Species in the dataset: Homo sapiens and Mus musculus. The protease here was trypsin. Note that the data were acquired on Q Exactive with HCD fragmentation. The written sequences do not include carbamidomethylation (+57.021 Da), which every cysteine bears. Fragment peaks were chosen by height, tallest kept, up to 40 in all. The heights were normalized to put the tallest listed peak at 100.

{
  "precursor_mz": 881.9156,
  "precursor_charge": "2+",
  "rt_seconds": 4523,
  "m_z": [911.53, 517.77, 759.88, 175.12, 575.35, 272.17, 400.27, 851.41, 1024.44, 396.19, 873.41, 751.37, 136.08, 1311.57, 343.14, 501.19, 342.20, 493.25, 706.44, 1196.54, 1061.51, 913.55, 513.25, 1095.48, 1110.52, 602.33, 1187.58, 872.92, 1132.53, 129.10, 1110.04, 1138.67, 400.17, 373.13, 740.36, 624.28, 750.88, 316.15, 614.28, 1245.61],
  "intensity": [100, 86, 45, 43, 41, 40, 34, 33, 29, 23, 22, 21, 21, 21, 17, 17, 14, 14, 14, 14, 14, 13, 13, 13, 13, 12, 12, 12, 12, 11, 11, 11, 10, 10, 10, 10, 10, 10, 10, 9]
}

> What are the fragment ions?
| m/z | ion |
|---|---|
| 175.12 | y1 |
| 575.35 | y4 |
| 517.77 | y8^2 |
| 759.88 | y12^2 |
| 373.13 | b3 |
| 501.19 | b4 |
| 614.28 | b5 |
| 1132.53 | y9-17 |
| 1245.61 | y10-17 |
| 750.88 | y12-18^2 |
| 751.37 | y12-17^2 |
| 872.92 | p-18^2 |
| 873.41 | p-17^2 |
| 342.20 | int(LDL) |

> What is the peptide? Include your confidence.
  [+42.0106]-SDQQLDCALDLMRR	99%

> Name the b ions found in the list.
b3, b4 and b5.